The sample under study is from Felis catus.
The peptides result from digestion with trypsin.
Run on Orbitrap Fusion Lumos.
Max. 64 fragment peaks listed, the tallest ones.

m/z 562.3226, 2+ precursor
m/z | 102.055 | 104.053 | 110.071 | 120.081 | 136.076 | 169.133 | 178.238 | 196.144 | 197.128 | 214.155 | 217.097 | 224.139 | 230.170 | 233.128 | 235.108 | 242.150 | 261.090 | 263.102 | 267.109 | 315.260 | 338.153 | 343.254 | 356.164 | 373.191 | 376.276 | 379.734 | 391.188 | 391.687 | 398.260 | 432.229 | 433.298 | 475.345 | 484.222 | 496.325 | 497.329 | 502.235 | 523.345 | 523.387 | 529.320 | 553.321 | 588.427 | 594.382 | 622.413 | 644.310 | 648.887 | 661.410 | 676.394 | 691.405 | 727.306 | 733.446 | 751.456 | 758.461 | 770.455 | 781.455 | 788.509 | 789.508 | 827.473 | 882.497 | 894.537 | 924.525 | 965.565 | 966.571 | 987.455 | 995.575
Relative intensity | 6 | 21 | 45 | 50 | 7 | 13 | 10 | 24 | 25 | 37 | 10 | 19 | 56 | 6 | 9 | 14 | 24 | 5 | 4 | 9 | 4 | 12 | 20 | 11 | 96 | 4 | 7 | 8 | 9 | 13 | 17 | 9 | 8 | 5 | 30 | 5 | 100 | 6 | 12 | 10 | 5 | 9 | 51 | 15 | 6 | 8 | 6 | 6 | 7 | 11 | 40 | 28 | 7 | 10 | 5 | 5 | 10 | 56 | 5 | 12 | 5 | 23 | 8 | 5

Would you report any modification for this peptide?
Yes, the following: a TMT 6/10/11-plex tag on K7.

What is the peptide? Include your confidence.
QLMEVFK[TMT6plex]
Posterior probability: 0.99

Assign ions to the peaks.
imm. E at 102.055; imm. M at 104.053; imm. F at 120.081; a2 at 214.155; b2-H2O at 224.139; tag ion at 230.170; b2 at 242.150; int ME at 261.090; b3-NH3 at 356.164; b3 at 373.191; y1 at 376.276; b4-H2O at 484.222; b4 at 502.235; y2 at 523.345; precursor-H2O²⁺ at 553.321; y3 at 622.413; y4-H2O at 733.446; y4 at 751.456; y5 at 882.497; y6 at 995.575

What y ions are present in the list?
y1, y2, y3, y4, y5 and y6.

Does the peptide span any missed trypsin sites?
None present.